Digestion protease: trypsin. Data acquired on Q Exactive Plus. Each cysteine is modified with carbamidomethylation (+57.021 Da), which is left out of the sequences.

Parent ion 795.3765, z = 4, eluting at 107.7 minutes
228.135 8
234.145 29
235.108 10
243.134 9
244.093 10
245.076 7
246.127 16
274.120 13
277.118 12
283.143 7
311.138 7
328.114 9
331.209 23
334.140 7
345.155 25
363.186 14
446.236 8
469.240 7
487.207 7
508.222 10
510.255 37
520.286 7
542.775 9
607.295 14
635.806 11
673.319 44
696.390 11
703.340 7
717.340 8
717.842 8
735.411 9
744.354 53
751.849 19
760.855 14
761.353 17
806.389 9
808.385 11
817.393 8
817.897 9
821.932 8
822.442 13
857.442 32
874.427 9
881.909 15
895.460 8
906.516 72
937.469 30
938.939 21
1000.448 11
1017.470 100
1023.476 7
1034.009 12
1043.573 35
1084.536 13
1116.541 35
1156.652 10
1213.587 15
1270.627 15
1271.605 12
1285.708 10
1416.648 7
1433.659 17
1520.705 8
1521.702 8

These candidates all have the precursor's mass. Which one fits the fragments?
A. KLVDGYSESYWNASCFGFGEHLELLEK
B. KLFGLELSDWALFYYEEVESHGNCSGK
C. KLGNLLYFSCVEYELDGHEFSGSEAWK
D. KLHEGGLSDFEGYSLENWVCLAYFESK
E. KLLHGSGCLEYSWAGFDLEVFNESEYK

D (KLHEGGLSDFEGYSLENWVCLAYFESK).

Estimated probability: 0.99
Labelled peaks: {"int. GGL": 228.135, "y2": 234.145, "int. AY": 235.108, "int. LE": 243.134, "int. EN": 244.093, "int. CL-CO": 246.127, "int. CL": 274.120, "int. FE": 277.118, "int. YF-CO": 283.143, "int. YF": 311.138, "int. FEG": 334.140, "y3": 363.186, "b9 2+": 469.240, "int. CLAY": 508.222, "y4": 510.255, "b10 2+": 542.775, "b11 2+": 607.295, "b12 2+": 635.806, "y5": 673.319, "b13 2+": 717.340, "b13 2+ 13C": 717.842, "b7": 735.411, "y6": 744.354, "b14-H2O 2+": 751.849, "b14 2+": 760.855, "b14 2+ 13C": 761.353, "b15-H2O 2+": 808.385, "b15 2+": 817.393, "b15 2+ 13C": 817.897, "b8": 822.442, "y7": 857.442, "b16 2+": 881.909, "b9": 937.469, "b17 2+": 938.939, "y8-NH3": 1000.448, "y8": 1017.470, "b18-NH3 2+": 1023.476, "b10": 1084.536, "y9": 1116.541, "b11": 1213.587, "y11": 1416.648, "b13": 1433.659, "b14": 1520.705, "b14 13C": 1521.702}